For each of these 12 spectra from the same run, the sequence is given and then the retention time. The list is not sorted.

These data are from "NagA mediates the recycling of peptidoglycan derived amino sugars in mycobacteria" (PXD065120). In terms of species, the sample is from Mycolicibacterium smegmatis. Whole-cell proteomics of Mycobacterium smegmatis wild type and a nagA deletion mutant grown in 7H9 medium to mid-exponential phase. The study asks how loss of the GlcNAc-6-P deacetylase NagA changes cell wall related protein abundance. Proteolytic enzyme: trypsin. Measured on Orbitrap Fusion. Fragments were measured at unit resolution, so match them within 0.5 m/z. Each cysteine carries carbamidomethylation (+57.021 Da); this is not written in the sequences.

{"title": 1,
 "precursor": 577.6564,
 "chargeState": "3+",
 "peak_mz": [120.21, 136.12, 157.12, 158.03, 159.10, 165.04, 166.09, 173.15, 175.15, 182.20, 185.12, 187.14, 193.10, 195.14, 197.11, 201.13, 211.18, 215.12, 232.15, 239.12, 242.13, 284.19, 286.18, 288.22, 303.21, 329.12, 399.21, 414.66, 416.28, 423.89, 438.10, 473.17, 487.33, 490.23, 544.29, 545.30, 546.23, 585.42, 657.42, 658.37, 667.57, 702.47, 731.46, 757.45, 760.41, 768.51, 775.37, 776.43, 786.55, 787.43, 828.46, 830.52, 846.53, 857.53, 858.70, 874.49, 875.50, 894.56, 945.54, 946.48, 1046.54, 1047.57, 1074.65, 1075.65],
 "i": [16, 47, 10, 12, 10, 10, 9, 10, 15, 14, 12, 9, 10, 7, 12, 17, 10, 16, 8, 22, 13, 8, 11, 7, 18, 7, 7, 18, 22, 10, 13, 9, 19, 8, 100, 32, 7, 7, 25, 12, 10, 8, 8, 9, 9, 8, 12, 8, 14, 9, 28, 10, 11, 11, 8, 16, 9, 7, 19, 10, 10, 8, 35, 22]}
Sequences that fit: {"GYLRPSTVAELGALAGR": 0.99}
Annotation:
136.12  Imm-Y
157.12  y_1-H2O
175.15  y_1
193.10  a_2
215.12  y_2-NH3
232.15  y_2
286.18  y_3-NH3
303.21  y_3
399.21  y_4-NH3
416.28  y_4
438.10  b_8²⁺
487.33  y_5
490.23  b_4
544.29  y_6
545.30  y_6 iso1
585.42  b_11-H2O²⁺
657.42  y_7
757.45  b_7-H2O
768.51  y_8-H2O
775.37  b_7
776.43  b_7 iso1
786.55  y_8
787.43  y_8 iso1
857.53  y_9
874.49  b_8
875.50  b_8 iso1
945.54  b_9
946.48  b_9 iso1
1074.65  b_10
1075.65  b_10 iso1
RT (min): 66.7

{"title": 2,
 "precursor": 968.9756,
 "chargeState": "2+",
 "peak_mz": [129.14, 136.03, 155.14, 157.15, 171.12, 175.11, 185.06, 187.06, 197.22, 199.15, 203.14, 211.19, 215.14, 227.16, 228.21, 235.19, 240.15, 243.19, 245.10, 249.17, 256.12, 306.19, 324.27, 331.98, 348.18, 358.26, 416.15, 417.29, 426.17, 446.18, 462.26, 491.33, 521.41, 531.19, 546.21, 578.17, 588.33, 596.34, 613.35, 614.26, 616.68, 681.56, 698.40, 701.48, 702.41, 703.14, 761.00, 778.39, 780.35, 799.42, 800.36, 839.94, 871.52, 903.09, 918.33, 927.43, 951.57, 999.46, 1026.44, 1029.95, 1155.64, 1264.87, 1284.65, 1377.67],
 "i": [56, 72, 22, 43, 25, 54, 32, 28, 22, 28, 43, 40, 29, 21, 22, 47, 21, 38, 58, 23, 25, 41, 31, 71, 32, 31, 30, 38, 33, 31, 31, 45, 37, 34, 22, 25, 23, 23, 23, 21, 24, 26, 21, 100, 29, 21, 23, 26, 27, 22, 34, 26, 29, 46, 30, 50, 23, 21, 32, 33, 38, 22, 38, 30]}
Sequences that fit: {"LAYAAYEEVFGSDRFAK": 0.99}
Annotation:
129.14  y_1-H2O
136.03  Imm-Y
157.15  a_2
185.06  b_2
348.18  b_3
521.41  y_4
578.17  y_10²⁺
780.35  y_7
927.43  y_8
1026.44  y_9
1155.64  y_10
1284.65  y_11
RT (min): 76.0

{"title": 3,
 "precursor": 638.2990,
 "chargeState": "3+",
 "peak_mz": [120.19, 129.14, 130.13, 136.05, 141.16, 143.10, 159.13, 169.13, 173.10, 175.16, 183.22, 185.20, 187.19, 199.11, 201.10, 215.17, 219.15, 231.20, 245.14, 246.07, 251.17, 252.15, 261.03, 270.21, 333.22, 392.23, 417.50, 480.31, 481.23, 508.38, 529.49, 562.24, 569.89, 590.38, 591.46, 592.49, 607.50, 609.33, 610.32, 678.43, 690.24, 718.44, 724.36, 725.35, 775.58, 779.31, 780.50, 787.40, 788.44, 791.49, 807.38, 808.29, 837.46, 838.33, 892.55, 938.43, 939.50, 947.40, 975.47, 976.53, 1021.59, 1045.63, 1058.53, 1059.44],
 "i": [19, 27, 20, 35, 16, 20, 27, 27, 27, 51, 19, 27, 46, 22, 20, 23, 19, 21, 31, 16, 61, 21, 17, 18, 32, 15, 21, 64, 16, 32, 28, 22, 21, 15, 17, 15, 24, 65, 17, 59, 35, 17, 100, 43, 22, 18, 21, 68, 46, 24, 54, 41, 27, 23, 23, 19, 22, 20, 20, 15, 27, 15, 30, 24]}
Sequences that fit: {"DYWRGEPATLDEFASR": 0.99}
Annotation:
120.19  Imm-F
136.05  Imm-Y
159.13  Imm-W
175.16  y_1
245.14  y_2-NH3
251.17  a_2
261.03  b_2-H2O
333.22  y_3
480.31  y_4
481.23  y_4 iso1
609.33  y_5
610.32  y_5 iso1
678.43  b_5
724.36  y_6
725.35  y_6 iso1
807.38  b_6
837.46  y_7
938.43  y_8
975.47  b_8
976.53  b_8 iso1
1058.53  b_9-H2O
1059.44  b_9-H2O iso1
RT (min): 72.6

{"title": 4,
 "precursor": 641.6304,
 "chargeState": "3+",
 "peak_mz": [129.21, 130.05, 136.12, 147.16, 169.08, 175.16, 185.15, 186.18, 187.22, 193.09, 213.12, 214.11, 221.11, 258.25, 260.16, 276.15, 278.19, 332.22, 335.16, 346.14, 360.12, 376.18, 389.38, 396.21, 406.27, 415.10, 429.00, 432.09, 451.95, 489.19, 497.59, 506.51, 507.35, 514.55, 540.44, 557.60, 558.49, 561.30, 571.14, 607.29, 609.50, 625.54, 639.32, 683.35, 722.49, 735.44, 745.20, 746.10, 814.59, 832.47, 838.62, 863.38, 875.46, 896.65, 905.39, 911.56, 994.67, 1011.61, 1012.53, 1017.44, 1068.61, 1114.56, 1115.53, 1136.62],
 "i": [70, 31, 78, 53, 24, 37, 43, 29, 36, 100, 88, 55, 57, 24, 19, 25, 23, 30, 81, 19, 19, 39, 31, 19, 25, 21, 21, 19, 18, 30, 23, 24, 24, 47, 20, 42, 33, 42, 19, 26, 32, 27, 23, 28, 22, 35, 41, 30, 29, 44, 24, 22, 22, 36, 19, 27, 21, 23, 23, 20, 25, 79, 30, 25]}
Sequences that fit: {"GYNVPDYPANPKTDDEK": 0.99}
Annotation:
129.21  y_1-H2O
136.12  Imm-Y
147.16  y_1
193.09  a_2
221.11  b_2
258.25  y_2-H2O
276.15  y_2
335.16  b_3
406.27  a_4
489.19  y_4-NH3 or b_9²⁺
497.59  y_13³⁺
557.60  y_10²⁺
607.29  y_5
639.32  y_11²⁺
735.44  y_6
745.20  y_13²⁺
832.47  y_7
1017.44  y_9
1114.56  y_10
1115.53  y_10 iso1
RT (min): 34.8

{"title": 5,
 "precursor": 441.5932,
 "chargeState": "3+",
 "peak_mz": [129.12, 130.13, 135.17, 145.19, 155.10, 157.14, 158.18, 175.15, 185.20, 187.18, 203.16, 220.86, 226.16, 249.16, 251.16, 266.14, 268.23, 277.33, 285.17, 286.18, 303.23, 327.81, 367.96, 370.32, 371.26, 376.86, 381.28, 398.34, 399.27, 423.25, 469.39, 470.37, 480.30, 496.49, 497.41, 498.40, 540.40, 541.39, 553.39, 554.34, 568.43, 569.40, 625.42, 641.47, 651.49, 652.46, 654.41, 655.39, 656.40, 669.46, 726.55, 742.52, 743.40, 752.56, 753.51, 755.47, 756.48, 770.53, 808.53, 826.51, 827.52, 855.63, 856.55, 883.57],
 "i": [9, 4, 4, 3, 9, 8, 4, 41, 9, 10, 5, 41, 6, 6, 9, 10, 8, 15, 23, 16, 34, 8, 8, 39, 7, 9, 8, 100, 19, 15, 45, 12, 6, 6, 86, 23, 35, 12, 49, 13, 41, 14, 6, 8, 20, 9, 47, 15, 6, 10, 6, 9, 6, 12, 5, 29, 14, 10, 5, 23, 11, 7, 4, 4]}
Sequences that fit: {"RGALVATTLHQR": 0.99}
Annotation:
129.12  a_1
157.14  y_1-H2O
175.15  y_1
220.86  y_3²⁺
249.16  b_5²⁺
268.23  b_3-NH3
277.33  y_4²⁺
285.17  b_3 or y_2-H2O
303.23  y_2
327.81  y_5²⁺
376.86  b_8-H2O²⁺
381.28  b_4-NH3
398.34  b_4
399.27  b_4 iso1
423.25  y_3-NH3
469.39  a_5
480.30  b_5-NH3
497.41  b_5
498.40  b_5 iso1
553.39  y_4
554.34  y_4 iso1
568.43  b_6
569.40  b_6 iso1
651.49  b_7-H2O
652.46  b_7-H2O iso1
654.41  y_5
655.39  y_5 iso1
669.46  b_7
755.47  y_6
756.48  y_6 iso1
770.53  b_8
808.53  y_7-H2O
826.51  y_7
827.52  y_7 iso1
883.57  b_9
RT (min): 24.3

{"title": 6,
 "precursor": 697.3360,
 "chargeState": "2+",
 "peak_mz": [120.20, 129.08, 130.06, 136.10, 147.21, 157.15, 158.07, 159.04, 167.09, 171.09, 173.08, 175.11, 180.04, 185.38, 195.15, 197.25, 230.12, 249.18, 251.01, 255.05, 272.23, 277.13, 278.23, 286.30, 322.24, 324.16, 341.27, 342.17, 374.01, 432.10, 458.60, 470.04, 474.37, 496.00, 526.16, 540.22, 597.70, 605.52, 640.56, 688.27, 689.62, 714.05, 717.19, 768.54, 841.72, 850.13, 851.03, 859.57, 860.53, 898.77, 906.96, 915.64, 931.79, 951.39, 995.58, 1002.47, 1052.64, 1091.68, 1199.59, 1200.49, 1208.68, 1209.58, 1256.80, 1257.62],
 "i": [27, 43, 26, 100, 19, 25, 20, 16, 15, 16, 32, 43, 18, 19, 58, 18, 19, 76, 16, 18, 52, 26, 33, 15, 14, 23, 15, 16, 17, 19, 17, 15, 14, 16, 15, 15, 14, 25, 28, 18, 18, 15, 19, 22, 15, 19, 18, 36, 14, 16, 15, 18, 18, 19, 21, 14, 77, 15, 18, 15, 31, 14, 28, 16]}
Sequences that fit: {"HGFGPFANEVYR": 0.99}
Annotation:
120.20  Imm-F
136.10  Imm-Y
157.15  y_1-H2O
167.09  a_2
175.11  y_1
195.15  b_2
324.16  b_3-H2O
342.17  b_3
688.27  precursor-H2O²⁺
995.58  y_8
1052.64  y_9
1199.59  y_10
1200.49  y_10 iso1
1256.80  y_11
1257.62  y_11 iso1
RT (min): 50.2

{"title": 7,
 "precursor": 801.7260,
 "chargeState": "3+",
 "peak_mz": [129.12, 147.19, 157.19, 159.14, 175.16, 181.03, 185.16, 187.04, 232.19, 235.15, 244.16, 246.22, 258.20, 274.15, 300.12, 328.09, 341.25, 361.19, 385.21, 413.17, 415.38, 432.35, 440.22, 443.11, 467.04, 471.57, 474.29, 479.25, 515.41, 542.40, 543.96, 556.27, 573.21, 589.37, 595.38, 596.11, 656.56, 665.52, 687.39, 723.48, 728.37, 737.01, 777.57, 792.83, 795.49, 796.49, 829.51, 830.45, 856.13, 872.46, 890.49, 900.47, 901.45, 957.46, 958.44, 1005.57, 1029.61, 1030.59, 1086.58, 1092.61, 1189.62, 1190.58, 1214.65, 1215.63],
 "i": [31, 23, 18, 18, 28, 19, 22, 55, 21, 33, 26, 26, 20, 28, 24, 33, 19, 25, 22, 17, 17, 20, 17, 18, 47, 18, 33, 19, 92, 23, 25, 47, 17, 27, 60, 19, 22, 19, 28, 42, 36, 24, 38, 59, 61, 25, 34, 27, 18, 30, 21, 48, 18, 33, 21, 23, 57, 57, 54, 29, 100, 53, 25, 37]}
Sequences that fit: {"VRTQGGETAGEQPSDLSEEALTK": 0.99}
Annotation:
147.19  y_1
300.12  b_6²⁺
361.19  y_3
415.38  b_8²⁺ or y_4-NH3
432.35  y_4
479.25  b_10²⁺
542.40  b_5
543.96  b_11²⁺
595.38  y_11²⁺
656.56  b_13²⁺
728.37  b_7
777.57  y_7
829.51  b_8
872.46  a_9 or y_8-H2O
890.49  y_8
900.47  b_9
901.45  b_9 iso1
957.46  b_10
958.44  b_10 iso1
1005.57  y_9
1086.58  b_11
1092.61  y_10
1189.62  y_11
1190.58  y_11 iso1
1214.65  b_12
RT (min): 37.3

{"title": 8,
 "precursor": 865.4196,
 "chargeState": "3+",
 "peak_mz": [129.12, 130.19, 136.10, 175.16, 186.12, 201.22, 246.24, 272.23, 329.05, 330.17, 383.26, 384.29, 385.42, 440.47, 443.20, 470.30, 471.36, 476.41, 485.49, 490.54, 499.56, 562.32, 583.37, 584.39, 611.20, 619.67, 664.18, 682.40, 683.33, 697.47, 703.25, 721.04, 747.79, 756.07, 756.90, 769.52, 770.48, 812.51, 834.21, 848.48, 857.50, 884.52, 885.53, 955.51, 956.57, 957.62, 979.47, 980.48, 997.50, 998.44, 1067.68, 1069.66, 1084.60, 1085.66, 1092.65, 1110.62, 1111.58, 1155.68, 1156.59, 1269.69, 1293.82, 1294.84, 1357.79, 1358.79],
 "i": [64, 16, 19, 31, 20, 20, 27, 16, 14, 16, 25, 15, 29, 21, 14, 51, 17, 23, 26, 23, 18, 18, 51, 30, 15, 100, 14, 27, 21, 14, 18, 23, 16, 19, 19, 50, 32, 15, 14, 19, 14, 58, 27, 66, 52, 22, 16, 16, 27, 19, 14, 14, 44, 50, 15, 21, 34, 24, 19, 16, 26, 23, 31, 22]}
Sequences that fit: {"EAKEHSESVISGANAEADSVLSHAR": 0.99}
Annotation:
175.16  y_1
201.22  b_2
246.24  y_2
383.26  y_3
385.42  y_7²⁺
470.30  y_4
471.36  y_4 iso1
499.56  b_9²⁺
583.37  y_5
682.40  b_6 or y_6
756.07  b_15²⁺
769.52  y_7
770.48  y_7 iso1
884.52  y_8
885.53  y_8 iso1
955.51  y_9
979.47  b_9-H2O
997.50  b_9
998.44  b_9 iso1
1084.60  y_10
1092.65  b_10-H2O
1110.62  b_10
1155.68  y_11
1156.59  y_11 iso1
1269.69  y_12
RT (min): 45.1

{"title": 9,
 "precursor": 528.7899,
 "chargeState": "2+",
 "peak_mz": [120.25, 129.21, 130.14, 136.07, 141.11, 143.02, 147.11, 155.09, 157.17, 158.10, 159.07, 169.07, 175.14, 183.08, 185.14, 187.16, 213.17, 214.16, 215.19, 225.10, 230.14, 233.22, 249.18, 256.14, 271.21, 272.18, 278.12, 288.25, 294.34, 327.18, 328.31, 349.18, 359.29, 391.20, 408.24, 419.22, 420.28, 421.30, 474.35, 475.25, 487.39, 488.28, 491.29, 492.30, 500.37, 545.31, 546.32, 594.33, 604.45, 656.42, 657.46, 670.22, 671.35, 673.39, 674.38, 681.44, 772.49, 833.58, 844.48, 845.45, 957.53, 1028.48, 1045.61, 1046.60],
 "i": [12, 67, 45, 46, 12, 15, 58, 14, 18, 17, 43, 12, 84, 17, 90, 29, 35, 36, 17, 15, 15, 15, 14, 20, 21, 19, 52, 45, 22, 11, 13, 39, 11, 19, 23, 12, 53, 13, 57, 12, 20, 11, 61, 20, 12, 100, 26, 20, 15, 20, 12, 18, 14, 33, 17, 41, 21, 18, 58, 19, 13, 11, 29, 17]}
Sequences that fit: {"VLYSSVNFK": 0.99}
Annotation:
120.25  Imm-F
129.21  y_1-H2O
136.07  Imm-Y
147.11  y_1
185.14  a_2
213.17  b_2
294.34  y_2
391.20  y_3-NH3
408.24  y_3
594.33  y_5
681.44  y_6
844.48  y_7
845.45  y_7 iso1
957.53  y_8
RT (min): 45.2

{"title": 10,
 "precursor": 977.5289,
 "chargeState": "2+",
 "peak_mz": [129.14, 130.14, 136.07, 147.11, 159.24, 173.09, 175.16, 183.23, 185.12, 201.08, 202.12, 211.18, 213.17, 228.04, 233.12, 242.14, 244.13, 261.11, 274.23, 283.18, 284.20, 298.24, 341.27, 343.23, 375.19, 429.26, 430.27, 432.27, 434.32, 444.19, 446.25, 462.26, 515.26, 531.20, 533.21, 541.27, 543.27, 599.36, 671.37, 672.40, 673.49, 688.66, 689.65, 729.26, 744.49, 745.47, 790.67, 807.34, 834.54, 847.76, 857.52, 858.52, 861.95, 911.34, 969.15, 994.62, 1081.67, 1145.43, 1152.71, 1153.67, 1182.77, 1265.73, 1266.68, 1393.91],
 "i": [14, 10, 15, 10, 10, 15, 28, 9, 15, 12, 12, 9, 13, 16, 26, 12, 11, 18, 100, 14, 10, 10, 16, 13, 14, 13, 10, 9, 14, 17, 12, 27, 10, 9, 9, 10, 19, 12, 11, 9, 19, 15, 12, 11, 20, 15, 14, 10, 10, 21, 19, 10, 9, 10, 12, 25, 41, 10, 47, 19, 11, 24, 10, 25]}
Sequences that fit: {"FINSVQLASHLANIGDVR": 0.99}
Annotation:
175.16  y_1
261.11  b_2
274.23  y_2
375.19  b_3
429.26  y_4-NH3
434.32  a_4
444.19  b_4-H2O
446.25  y_4
462.26  b_4
541.27  y_10²⁺ or y_5-H2O
543.27  b_5-H2O
671.37  b_6-H2O
673.49  y_6
744.49  y_7
790.67  y_15²⁺
847.76  y_16²⁺
857.52  y_8
858.52  y_8 iso1
994.62  y_9
1081.67  y_10
1152.71  y_11
1153.67  y_11 iso1
1182.77  a_11
1265.73  y_12
1266.68  y_12 iso1
1393.91  y_13
RT (min): 79.0

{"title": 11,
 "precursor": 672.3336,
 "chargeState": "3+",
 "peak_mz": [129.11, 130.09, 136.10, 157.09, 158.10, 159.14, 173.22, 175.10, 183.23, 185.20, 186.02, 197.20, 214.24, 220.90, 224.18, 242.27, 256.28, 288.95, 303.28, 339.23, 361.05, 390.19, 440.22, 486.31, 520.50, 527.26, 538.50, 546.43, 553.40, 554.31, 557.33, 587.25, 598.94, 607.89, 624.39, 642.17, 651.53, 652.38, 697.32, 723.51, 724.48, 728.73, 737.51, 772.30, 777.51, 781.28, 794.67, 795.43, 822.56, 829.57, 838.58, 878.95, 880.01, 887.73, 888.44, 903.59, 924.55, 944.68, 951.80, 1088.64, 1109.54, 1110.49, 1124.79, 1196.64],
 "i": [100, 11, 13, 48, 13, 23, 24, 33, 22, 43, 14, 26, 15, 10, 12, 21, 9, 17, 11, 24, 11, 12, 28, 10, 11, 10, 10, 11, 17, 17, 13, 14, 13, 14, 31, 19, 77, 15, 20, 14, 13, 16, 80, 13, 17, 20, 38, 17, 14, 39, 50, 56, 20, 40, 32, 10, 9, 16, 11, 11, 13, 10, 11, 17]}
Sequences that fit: {"ALATVDM[Oxidation]TSGEEAVAIHQR": 0.99}
Annotation:
157.09  y_1-H2O or a_2
175.10  y_1
185.20  b_2
220.90  y_3²⁺
256.28  b_3
303.28  y_2
339.23  b_4-H2O
440.22  y_3
527.26  y_9²⁺
553.40  y_4
598.94  y_11²⁺
624.39  y_5
723.51  y_6
794.67  y_7
888.44  b_9-H2O
1109.54  y_10
1110.49  y_10 iso1
1196.64  y_11
RT (min): 39.2

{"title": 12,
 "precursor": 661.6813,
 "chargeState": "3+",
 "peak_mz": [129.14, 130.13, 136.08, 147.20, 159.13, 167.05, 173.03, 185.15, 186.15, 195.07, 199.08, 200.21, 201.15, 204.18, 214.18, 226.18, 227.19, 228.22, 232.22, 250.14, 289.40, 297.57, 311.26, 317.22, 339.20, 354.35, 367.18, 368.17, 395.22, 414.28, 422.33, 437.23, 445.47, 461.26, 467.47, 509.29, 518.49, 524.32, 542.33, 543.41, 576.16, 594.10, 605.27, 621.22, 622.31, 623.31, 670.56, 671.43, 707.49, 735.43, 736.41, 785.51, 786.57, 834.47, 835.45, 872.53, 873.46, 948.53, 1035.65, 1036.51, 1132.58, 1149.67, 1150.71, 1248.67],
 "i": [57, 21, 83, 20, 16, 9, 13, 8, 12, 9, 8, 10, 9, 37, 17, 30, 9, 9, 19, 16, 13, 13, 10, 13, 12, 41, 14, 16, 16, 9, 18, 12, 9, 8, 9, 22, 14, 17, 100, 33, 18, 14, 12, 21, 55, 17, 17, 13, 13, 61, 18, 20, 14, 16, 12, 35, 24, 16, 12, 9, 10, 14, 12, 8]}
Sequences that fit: {"AEGHNLIVNYSDKPGALGK": 0.99}
Annotation:
129.14  y_1-H2O
136.08  Imm-Y
147.20  y_1
159.13  y_3²⁺
186.15  y_2-H2O
204.18  y_2
317.22  y_3
367.18  a_4
368.17  b_7²⁺
395.22  b_4
509.29  b_5
518.49  y_10²⁺
524.32  y_6-H2O
542.33  y_6
543.41  y_6 iso1
605.27  b_6-NH3
622.31  b_6
623.31  b_6 iso1
670.56  y_7
735.43  b_7
736.41  b_7 iso1
785.51  y_8
834.47  b_8
872.53  y_9
873.46  y_9 iso1
948.53  b_9
1035.65  y_10
1036.51  y_10 iso1
1132.58  y_11-NH3
1149.67  y_11
1150.71  y_11 iso1
1248.67  y_12
RT (min): 36.3